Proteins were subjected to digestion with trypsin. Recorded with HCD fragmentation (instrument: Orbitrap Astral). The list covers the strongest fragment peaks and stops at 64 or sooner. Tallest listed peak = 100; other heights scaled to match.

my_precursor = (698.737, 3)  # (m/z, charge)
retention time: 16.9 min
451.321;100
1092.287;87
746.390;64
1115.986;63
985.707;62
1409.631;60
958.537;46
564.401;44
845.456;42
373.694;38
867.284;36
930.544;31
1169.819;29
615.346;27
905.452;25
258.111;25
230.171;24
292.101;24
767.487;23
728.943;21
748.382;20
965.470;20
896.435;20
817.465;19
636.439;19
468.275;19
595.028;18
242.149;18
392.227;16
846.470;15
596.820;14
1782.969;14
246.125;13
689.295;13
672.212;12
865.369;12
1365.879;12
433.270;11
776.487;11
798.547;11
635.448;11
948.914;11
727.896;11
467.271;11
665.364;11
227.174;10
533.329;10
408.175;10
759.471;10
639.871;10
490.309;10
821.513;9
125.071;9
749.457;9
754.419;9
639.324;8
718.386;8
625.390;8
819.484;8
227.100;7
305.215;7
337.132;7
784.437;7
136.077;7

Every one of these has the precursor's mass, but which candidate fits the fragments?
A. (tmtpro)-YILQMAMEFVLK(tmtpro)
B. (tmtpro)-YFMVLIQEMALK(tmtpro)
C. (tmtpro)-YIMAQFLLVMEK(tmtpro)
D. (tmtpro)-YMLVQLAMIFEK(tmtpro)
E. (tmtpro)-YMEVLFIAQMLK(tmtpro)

Choice B ((tmtpro)-YFMVLIQEMALK(tmtpro)). Tally of matched b and y ions: 3 for A, 9 for B, 2 for C, 2 for D and 3 for E.

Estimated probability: 99%
Ion assignments:
  136.077 immonium Y
  305.215 intact tag
  451.321 y1
  468.275 b1
  564.401 y2
  615.346 b2
  625.390 y8^2
  635.448 y3
  718.386 a3
  746.390 b3
  749.457 y4-NH3
  817.465 a4
  845.456 b4
  930.544 a5
  958.537 b5